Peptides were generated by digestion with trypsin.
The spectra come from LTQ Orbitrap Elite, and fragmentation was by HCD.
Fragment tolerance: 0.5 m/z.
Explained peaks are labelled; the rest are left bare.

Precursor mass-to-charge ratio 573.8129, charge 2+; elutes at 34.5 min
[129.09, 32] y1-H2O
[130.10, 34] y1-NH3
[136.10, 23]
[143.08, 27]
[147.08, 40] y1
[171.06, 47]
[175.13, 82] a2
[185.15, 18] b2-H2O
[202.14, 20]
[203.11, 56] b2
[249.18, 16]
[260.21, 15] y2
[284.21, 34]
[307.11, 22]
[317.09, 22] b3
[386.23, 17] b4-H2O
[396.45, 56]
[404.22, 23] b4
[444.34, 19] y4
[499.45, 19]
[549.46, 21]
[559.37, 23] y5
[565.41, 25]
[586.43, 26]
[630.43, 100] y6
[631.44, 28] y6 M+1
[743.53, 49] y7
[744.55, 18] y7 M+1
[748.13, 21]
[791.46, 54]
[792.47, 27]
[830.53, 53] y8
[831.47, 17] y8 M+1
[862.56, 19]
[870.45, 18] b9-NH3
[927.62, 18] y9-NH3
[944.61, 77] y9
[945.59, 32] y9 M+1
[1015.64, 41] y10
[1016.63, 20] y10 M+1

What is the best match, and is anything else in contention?
MANSIADIALK
Conf.: 99%